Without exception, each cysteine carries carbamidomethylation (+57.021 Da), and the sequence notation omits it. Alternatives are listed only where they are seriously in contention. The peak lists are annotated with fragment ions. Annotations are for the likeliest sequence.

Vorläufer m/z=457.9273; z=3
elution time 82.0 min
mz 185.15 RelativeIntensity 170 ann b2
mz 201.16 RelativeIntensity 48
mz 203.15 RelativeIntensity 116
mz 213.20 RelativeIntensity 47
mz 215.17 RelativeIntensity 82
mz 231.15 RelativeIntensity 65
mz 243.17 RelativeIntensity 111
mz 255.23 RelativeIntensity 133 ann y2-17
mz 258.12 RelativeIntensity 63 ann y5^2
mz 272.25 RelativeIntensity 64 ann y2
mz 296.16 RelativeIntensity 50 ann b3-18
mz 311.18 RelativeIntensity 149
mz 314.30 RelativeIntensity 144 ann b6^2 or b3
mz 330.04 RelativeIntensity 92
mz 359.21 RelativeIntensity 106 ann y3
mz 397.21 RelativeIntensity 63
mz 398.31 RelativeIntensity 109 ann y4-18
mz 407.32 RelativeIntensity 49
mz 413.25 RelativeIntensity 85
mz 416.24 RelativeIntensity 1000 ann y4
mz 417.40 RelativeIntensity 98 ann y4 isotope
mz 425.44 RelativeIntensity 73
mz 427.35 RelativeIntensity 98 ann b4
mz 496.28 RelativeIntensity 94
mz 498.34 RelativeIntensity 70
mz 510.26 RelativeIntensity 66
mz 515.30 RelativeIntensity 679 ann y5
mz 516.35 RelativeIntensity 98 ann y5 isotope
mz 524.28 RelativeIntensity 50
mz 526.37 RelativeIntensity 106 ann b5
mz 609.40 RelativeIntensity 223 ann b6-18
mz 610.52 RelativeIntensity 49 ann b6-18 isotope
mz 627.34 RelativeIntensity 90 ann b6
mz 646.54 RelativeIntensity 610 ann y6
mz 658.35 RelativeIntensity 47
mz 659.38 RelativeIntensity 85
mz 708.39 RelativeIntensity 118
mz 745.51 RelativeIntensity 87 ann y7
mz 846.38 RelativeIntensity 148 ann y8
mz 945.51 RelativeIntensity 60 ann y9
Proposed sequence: ALELVTVMVGSPR [near certain]
Chemical formula: C60H106N16O18S
Calculated mass: 1370.7592 Da
Precursor mass error: +0.7 ppm
Intensity explained: 74%
Bond coverage: 9 of 12
Protein: Galactokinase (Galk1, Q9R0N0)
Location: 56-68
Taxon: Mus musculus
Order not shown by the fragments: A1-L2, E3-L4, P12-R13

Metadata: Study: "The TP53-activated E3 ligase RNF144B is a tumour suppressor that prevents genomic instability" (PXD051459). Species of origin: Mus musculus. Experimental condition: material: oncogene-expressing (E1A, HRas G12V) mouse embryonic fibroblasts; genotype: control shRNA (Renilla); medium: DMEM with 10% FBS. The proteins were cleaved with trypsin. The mass spectrometer used was Orbitrap Eclipse, with HCD as the fragmentation method. Fragment m/z values are accurate only to about 0.5.